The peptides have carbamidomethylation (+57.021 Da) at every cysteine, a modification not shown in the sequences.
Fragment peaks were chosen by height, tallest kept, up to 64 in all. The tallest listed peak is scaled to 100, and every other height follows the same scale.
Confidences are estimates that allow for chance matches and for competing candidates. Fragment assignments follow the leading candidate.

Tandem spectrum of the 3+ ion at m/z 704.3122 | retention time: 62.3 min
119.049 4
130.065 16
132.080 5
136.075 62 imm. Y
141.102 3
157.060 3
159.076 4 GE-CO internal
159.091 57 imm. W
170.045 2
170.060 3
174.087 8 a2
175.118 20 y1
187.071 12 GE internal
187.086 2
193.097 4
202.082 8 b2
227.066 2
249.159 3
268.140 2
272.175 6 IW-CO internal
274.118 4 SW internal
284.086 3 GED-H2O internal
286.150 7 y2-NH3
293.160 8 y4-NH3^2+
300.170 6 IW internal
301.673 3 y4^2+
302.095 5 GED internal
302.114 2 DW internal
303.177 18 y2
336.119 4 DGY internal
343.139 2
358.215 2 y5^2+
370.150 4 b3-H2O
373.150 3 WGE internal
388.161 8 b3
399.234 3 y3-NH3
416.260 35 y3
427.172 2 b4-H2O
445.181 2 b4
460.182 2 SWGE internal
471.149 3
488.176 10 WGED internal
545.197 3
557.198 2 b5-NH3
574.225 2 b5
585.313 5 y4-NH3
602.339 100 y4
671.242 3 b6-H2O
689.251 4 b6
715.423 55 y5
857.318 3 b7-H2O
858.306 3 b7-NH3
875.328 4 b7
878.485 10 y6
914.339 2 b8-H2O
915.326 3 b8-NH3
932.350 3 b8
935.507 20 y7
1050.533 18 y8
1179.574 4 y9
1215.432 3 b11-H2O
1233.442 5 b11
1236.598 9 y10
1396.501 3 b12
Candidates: {"NSWGEDWGEDGYIWIQR": 0.99}
Mods: none
Molecular formula: C96H127N25O30
Theoretical neutral mass: 2109.9181 Da
Explained intensity: 91%
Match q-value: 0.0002

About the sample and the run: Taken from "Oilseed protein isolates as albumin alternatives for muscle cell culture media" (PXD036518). Sample details: organism: Glycine max; material: soybean protein isolate; extract: alkaline extraction, acid precipitation, soluble at pH 7.2, ultrafiltration 3 kDa. Digestion: trypsin. Instrument = Orbitrap Exploris 480; fragmentation = HCD.